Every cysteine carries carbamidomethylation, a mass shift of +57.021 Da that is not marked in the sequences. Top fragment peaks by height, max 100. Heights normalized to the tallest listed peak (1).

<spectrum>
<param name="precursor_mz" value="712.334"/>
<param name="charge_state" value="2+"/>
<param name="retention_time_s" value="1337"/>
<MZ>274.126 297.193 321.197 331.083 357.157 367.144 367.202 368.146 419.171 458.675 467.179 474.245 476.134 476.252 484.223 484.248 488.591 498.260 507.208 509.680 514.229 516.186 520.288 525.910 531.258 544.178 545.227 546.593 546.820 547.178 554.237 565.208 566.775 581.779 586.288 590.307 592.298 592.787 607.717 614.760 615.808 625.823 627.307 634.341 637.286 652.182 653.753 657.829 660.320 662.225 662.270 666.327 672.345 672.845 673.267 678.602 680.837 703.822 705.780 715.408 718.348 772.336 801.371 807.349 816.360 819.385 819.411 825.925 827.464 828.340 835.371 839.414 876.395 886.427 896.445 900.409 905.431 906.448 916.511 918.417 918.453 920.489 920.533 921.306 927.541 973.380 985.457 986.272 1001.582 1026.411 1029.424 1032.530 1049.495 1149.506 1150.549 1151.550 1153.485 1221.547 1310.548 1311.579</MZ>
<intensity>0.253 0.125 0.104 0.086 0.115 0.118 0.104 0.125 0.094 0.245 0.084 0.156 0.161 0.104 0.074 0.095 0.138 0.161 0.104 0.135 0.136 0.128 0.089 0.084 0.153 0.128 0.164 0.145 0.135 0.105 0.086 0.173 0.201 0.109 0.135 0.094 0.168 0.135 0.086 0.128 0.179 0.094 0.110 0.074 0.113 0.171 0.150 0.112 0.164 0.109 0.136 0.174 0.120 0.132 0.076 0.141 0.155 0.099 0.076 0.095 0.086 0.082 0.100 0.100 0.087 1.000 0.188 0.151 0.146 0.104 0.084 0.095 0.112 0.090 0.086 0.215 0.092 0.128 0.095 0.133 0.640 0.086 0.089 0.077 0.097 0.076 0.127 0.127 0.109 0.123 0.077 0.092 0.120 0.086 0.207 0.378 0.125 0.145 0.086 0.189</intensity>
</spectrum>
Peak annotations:
274.126,b2
357.157,b3-H2O
566.775,y10-H2O²⁺
703.822,precursor-NH3²⁺
718.348,y6
801.371,y7-H2O
819.385,y7
835.371,b7
918.453,y8
1049.495,y9
1150.549,y10
Assignment: LCTMVTEGEVER
Estimated confidence: 0.99
Mods: only the fixed ones; Elemental formula: C57H98N16O22S2; Calculated monoisotopic mass: 1422.6483 Da; Intensity explained: 21%; Cleavages seen: 6 of 11; Precursor neutral mass: 1422.653 Da

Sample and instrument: Proteins were cut into peptides with trypsin. The peptides were measured on timsTOF Pro.